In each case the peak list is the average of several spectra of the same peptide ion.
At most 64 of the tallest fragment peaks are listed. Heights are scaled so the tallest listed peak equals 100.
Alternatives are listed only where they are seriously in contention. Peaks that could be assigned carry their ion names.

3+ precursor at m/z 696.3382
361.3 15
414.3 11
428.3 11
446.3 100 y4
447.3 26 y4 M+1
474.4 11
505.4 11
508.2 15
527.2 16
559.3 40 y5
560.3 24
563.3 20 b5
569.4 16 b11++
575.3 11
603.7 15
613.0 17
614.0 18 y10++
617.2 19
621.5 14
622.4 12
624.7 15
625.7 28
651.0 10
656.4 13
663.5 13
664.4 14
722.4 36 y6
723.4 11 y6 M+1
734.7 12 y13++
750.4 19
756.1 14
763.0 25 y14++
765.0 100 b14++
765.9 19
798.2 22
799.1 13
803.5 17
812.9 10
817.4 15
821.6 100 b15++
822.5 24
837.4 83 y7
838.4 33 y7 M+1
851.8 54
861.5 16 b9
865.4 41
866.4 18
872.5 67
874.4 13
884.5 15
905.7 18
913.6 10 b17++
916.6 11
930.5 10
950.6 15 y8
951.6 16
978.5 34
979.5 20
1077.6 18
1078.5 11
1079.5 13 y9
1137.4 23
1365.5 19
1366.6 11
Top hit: YLSQAGAGLM(+15.99)ELDYLPSDK [confident]
Modified residues: oxidation on M10
Elemental formula: C92H143N21O32S
Monoisotopic mass: 2085.9929 Da
Intensity explained: 44%
Bond coverage: 10 of 18
Source protein: LPS-assembly protein LptD (lptD, P31554)
Residues: 278-296
Organism: Escherichia coli

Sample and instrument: The material is from Escherichia coli. These are CID spectra. The fragment scans are low resolution (about ±0.5 m/z).